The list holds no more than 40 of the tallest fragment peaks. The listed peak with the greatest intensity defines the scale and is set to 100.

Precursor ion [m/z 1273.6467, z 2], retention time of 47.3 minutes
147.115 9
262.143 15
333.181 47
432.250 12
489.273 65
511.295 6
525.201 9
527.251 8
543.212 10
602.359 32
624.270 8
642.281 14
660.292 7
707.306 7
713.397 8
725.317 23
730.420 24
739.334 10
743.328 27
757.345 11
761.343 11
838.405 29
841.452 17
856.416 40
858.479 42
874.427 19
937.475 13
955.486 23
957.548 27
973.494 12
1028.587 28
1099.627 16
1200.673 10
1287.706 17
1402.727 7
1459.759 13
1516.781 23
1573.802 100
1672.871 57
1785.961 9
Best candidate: VTEN[+0.9840]GGTTIVGGGDSTAAVQQLGVADK (fairly confident)
Mass error: +11.0 ppm; Share of listed intensity explained: 84%; Measured neutral mass: 2545.279 Da
Fragment assignments:
147.115 9 y1
262.143 15 y2
333.181 47 y3
432.250 12 y4
489.273 65 y5
511.295 6 ?
525.201 9 ?
527.251 8 ?
543.212 10 ?
602.359 32 y6
624.270 8 ?
642.281 14 b7-H2O
660.292 7 b7
707.306 7 ?
713.397 8 y7-NH3
725.317 23 ?
730.420 24 y7
739.334 10 ?
743.328 27 b8-H2O
757.345 11 ?
761.343 11 b8
838.405 29 ?
841.452 17 y8-NH3
856.416 40 b9-H2O
858.479 42 y8
874.427 19 b9
937.475 13 ?
955.486 23 b10-H2O
957.548 27 y9
973.494 12 b10
1028.587 28 y10
1099.627 16 y11
1200.673 10 y12
1287.706 17 y13
1402.727 7 y14
1459.759 13 y15
1516.781 23 y16
1573.802 100 y17
1672.871 57 y18
1785.961 9 y19

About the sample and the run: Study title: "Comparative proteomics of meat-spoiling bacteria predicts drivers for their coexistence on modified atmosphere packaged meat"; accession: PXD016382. Sample conditions: material: bacterial cells; medium: meat simulation medium; time: exponential growth phase. Digestion was done with trypsin. Mass spectrometer Q Exactive HF-X, fragmentation HCD.